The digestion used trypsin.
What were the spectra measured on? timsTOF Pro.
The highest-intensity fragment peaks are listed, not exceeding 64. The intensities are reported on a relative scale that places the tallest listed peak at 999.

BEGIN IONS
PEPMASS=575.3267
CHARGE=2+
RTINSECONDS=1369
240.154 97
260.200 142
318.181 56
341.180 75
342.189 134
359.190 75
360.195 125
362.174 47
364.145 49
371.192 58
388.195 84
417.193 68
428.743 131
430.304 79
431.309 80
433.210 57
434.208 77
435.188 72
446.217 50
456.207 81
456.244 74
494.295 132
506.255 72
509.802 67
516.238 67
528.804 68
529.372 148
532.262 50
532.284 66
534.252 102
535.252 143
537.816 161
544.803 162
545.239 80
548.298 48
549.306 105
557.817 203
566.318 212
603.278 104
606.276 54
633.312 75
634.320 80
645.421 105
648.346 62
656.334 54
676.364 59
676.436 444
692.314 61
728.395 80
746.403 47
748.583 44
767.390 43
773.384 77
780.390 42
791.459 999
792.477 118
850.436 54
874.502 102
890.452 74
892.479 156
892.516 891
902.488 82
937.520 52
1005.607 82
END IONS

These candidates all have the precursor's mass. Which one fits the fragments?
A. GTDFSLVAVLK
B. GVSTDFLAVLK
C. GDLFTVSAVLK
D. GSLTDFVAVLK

Option D.

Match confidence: firm, 99%
Peak labels: 791.459 is y7 | 892.516 is y8 | 676.436 is y6 | 566.318 is parent-H2O++ | 537.816 is y10-H2O++ | 529.372 is y5 | 260.200 is y2 | 494.295 is y9-H2O++ | 603.278 is b6-H2O | 874.502 is y8-H2O | 1005.607 is y9 | 456.207 is b5-H2O | 430.304 is y4 | 773.384 is b8-H2O | 341.180 is b4-H2O | 359.190 is b4 | 890.452 is b9 | 433.210 is int. DFVA | 318.181 is int. FVA | 362.174 is int. DFV